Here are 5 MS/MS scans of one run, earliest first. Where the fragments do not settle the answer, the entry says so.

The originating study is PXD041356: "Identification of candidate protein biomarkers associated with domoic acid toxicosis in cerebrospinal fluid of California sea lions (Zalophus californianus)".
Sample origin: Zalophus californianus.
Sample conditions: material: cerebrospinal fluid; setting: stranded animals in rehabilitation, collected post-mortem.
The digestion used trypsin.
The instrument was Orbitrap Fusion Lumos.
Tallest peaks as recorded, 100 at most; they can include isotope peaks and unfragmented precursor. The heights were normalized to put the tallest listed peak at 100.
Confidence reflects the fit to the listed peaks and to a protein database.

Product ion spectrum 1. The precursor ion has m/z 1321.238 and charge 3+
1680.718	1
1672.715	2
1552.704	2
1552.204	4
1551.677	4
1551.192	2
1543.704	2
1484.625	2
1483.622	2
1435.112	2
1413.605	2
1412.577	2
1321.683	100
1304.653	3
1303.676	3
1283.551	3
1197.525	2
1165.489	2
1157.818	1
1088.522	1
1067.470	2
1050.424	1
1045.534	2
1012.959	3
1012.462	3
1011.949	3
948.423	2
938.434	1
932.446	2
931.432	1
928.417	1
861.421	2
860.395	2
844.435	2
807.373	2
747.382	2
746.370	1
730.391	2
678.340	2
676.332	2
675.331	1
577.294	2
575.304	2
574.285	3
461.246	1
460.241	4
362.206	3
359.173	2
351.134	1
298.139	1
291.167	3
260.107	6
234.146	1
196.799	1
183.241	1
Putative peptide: MQVDQEEPHAEEQQQMPAENKAESEEMETSQAGSK picked at isotope +1 - 85% / none of these - 15%
Fragment ions:
y2: 234.146
y3: 291.167
y4: 362.206
y6: 577.294
y7: 678.340
y8: 807.373
y9: 938.434
y10: 1067.470
y12: 1283.551
y13: 1412.577
y14: 1483.622
y19 2+: 1011.949
y28 2+: 1551.192
b2: 260.107
b3: 359.173
b10: 1165.489
y10-NH3: 1050.424
PAE internal: 298.139
y14 M+1: 1484.625

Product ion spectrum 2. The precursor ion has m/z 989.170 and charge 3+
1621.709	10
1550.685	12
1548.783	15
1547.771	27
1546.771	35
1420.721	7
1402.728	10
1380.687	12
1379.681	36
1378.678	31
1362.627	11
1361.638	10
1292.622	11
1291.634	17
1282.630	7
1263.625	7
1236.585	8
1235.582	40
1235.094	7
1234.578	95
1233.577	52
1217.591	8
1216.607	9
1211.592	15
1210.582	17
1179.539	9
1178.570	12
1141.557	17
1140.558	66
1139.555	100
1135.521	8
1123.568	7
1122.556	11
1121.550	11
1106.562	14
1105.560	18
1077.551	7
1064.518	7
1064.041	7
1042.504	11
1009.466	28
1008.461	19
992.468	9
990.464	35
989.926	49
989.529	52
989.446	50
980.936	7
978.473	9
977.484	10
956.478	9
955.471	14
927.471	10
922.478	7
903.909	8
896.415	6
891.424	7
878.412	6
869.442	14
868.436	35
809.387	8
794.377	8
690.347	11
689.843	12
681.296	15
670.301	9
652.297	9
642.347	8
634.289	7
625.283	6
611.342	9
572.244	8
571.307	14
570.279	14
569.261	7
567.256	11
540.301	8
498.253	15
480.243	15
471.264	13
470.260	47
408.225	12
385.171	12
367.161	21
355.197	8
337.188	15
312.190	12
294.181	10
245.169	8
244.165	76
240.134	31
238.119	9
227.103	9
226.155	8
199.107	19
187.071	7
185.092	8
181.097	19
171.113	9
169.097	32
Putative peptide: ADPTLLNNHSN[Deamidated]LKPAPAAPSSPEATPEPK - 60% / ADPTLLNN[Deamidated]HSNLKPAPAAPSSPEATPEPK - 15% / ADPTLLN[Deamidated]NHSNLKPAPAAPSSPEATPEPK - 15%
These differ only in where the modification sits.
Fragment ions for the leading candidate:
y2: 244.165
y4: 470.260
y5: 571.307
y6: 642.347
y8: 868.436
y9: 955.471
y10: 1042.504
y11: 1139.555
y11 2+: 570.279
y12: 1210.582
y14: 1378.678
y14 2+: 689.843
y16: 1546.771
y21 2+: 1064.041
b2: 187.071
b4: 385.171
b5: 498.253
b6: 611.342
b12: 1291.634
y2-H2O: 226.155
y3-H2O: 355.197
y11-H2O: 1121.550
y13-H2O: 1263.625
y14-NH3: 1361.638
y25-NH3 2+: 1282.630
b4-H2O: 367.161
b5-H2O: 480.243
PA internal: 169.097
PT-CO internal: 171.113
PT-H2O internal: 181.097
PS internal: 185.092
PT internal: 199.107
PE internal: 227.103
APA internal: 240.134
PTL-H2O internal: 294.181
PTL internal: 312.190
PAPA internal: 337.188
PAPAA internal: 408.225
PEATPE internal: 625.283
y2 M+1: 245.169
y4 M+1: 471.264
y14 2+ M+1: 690.347
y8 M+1: 869.442
y9 M+1: 956.478
y11-H2O M+1: 1122.556
y11-H2O M+2: 1123.568
y11 M+1: 1140.558
y11 M+2: 1141.557
y12 M+1: 1211.592
y14 M+1: 1379.681
y14 M+2: 1380.687
y16 M+1: 1547.771
y16 M+2: 1548.783

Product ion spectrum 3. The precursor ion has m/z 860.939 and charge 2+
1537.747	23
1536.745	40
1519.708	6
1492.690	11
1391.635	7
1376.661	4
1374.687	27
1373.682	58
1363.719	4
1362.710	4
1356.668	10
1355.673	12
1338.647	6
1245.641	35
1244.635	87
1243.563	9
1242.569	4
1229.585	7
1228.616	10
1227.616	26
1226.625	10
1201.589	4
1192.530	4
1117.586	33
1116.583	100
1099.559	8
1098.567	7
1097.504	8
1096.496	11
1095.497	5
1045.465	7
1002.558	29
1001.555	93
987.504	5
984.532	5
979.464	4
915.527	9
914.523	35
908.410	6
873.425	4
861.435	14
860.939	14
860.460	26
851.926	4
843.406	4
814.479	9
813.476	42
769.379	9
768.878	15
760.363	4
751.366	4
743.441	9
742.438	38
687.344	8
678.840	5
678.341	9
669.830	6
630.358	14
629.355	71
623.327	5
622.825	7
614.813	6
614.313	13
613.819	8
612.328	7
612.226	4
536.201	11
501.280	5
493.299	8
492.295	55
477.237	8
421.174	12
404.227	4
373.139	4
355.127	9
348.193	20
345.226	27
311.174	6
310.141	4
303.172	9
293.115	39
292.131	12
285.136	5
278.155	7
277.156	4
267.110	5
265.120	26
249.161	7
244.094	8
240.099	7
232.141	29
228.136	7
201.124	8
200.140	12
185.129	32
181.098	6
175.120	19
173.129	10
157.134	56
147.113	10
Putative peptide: AIYEQDSTALHFLGR - 99%
Fragment ions:
y1: 175.120
y2: 232.141
y3: 345.226
y4: 492.295
y5: 629.355
y6: 742.438
y7: 813.476
y8: 914.523
y9: 1001.555
y9 2+: 501.280
y10: 1116.583
y11: 1244.635
y11 2+: 622.825
y12: 1373.682
y12 2+: 687.344
y13: 1536.745
y13 2+: 768.878
b2: 185.129
b3: 348.193
b4: 477.237
b8: 908.410
b11: 1229.585
b12: 1376.661
y5-NH3: 612.328
y9-NH3: 984.532
y10-H2O: 1098.567
y10-NH3: 1099.559
y11-H2O: 1226.625
y11-NH3: 1227.616
y11-H2O 2+: 613.819
y11-NH3 2+: 614.313
y12-H2O: 1355.673
y12-H2O 2+: 678.341
y13-NH3 2+: 760.363
a2: 157.134
a11: 1201.589
precursor-H2O 2+: 851.926
precursor 2+: 860.939
QD internal: 244.094
IY-CO internal: 249.161
YE-CO internal: 265.120
IY internal: 277.156
HF internal: 285.136
YE internal: 293.115
EQD-H2O internal: 355.127
EQD internal: 373.139
YEQ internal: 421.174
YEQD internal: 536.201
y4 M+1: 493.299
y11-NH3 2+ M+1: 614.813
y11 2+ M+1: 623.327
y5 M+1: 630.358
y12-H2O 2+ M+1: 678.840
y6 M+1: 743.441
y13 2+ M+1: 769.379
y7 M+1: 814.479
precursor 2+ M+1: 861.435
y8 M+1: 915.527
y9 M+1: 1002.558
y10 M+1: 1117.586
y11-NH3 M+1: 1228.616
y11 M+1: 1245.641
y12-H2O M+1: 1356.668
y12 M+1: 1374.687
y13 M+1: 1537.747

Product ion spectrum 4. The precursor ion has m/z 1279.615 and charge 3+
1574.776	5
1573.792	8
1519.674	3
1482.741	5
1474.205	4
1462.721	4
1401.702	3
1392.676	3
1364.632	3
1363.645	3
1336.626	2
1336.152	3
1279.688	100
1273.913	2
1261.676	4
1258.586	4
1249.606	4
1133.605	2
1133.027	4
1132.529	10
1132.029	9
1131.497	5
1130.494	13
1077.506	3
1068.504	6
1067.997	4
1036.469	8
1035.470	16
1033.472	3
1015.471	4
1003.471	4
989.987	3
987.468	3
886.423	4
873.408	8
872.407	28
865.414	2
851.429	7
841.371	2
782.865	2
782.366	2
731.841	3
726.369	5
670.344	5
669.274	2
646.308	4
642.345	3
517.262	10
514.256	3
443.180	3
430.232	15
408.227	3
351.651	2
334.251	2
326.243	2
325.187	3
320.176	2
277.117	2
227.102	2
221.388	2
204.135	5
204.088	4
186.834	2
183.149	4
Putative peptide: RYGHGVSEEDKGFGPIFEEQPINTIYPEESPEGK picked at isotope +1 - 99%
Fragment ions:
y2: 204.135
y4: 430.232
y5: 517.262
y6: 646.308
y8: 872.407
y9: 1035.470
y11: 1249.606
y12: 1363.645
y14: 1573.792
y15 2+: 851.429
b2: 320.176
b4: 514.256
b6: 670.344
b8: 886.423
b9: 1015.471
b10: 1130.494
b11: 1258.586
b13 2+: 731.841
b14: 1519.674
b16 2+: 865.414
b18 2+: 1003.471
b19 2+: 1067.997
b20 2+: 1132.029
b26 2+: 1482.741
b24-NH3 2+: 1336.152
b25-NH3 2+: 1392.676
b26-NH3 2+: 1474.205
a9: 987.468
PE internal: 227.102
FE internal: 277.117
PIN internal: 325.187
PEES internal: 443.180
PEESPE internal: 669.274
y8 M+1: 873.408
y9 M+1: 1036.469
b19 2+ M+1: 1068.504
b10 M+1: 1131.497
b20 2+ M+1: 1132.529
b20 2+ M+2: 1133.027

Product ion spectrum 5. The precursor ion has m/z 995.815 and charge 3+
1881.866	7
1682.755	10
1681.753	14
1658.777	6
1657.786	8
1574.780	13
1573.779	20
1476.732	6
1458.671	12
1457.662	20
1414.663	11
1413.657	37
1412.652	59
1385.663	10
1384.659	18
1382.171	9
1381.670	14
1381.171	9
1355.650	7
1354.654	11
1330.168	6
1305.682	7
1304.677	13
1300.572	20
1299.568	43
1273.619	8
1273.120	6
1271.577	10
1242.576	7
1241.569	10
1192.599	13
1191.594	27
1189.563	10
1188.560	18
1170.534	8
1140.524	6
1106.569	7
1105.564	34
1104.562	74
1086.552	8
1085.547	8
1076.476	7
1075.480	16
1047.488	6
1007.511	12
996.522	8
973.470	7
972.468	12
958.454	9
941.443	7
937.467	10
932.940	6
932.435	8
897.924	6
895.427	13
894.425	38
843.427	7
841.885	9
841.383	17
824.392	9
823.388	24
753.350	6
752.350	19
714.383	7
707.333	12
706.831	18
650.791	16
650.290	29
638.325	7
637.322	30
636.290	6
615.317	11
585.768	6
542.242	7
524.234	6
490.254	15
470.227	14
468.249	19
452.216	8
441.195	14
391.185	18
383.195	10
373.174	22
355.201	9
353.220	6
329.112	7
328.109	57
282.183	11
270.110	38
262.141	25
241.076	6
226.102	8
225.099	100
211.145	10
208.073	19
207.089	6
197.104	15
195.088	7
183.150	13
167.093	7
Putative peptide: SHCLTEVERDELPGDLSPLAADFVEDK - 99%
Fragment ions:
y2: 262.141
y3: 391.185
y4: 490.254
y5: 637.322
y6: 752.350
y7: 823.388
y8: 894.425
y9: 1007.511
y10: 1104.562
y11: 1191.594
y12: 1304.677
y14: 1476.732
y15: 1573.779
y23 2+: 1273.120
y25 2+: 1381.171
b2: 225.099
b3: 328.109
b4: 441.195
b5: 542.242
b10: 1170.534
b10 2+: 585.768
b11: 1299.568
b11 2+: 650.290
b12: 1412.652
b12 2+: 706.831
b15: 1681.753
b15 2+: 841.383
b16 2+: 897.924
b17: 1881.866
b17 2+: 941.443
y3-H2O: 373.174
y10-H2O: 1086.552
b2-H2O: 207.089
b5-H2O: 524.234
b17-H2O 2+: 932.435
a2: 197.104
a11: 1271.577
a12: 1384.659
LP-CO internal: 183.150
LP internal: 211.145
HC internal: 241.076
PGD internal: 270.110
PLA internal: 282.183
PLAA internal: 353.220
LPGD internal: 383.195
PLAAD internal: 468.249
PGDLS internal: 470.227
PLAADF internal: 615.317
b2 M+1: 226.102
b3 M+1: 329.112
y5 M+1: 638.325
b11 2+ M+1: 650.791
b12 2+ M+1: 707.333
y6 M+1: 753.350
y7 M+1: 824.392
b15 2+ M+1: 841.885
y8 M+1: 895.427
b17-H2O 2+ M+1: 932.940
y10 M+1: 1105.564
y10 M+2: 1106.569
y11 M+1: 1192.599
y23 2+ M+1: 1273.619
b11 M+1: 1300.572
y12 M+1: 1305.682
y25 2+ M+1: 1381.670
y25 2+ M+2: 1382.171
a12 M+1: 1385.663
b12 M+1: 1413.657
b12 M+2: 1414.663
y15 M+1: 1574.780
b15 M+1: 1682.755